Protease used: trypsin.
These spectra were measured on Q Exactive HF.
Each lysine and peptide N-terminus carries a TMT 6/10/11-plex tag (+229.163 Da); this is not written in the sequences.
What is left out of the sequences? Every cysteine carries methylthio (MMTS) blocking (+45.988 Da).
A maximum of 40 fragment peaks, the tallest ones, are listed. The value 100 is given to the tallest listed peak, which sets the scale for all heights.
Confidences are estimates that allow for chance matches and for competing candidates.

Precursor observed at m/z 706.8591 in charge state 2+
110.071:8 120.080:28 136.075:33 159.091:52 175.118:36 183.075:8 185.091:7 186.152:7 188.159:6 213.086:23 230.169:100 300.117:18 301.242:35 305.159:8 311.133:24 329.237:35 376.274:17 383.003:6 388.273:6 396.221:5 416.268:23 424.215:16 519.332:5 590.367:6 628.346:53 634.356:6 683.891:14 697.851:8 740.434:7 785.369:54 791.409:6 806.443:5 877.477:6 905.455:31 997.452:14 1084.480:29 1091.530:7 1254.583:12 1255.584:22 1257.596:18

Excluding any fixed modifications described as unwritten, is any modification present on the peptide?
No.

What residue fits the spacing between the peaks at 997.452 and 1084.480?
It works out to 87.028, which fits serine (S) (residue mass 87.032).

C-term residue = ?
R, arginine.

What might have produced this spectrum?
- VSPDYNWFR | 99%

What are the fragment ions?
175.12 = y1 | 785.37 = y5 | 997.45 = y7 | 1084.48 = y8 | 329.24 = b1 | 416.27 = b2 | 628.35 = b4 | 791.41 = b5 | 905.46 = b6 | 1091.53 = b7 | 305.16 = y2-NH3 | 301.24 = a1 | 388.27 = a2 | 697.85 = precursor-H2O^2+ | 185.09 = int. SP | 213.09 = int. PD | 300.12 = int. SPD | 120.08 = immonium F | 136.08 = immonium Y | 159.09 = immonium W | 230.17 = cleaved tag

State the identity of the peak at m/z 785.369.
It is y5 at m/z 785.369: the last 5 residues (YNWFR), charge 1+.

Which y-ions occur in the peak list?
y1, y5, y7 and y8.

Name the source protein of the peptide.
Maspardin (Spg21, Q9CQC8, Mus musculus), residues 6 to 14; number of other genes with the same peptide: 1.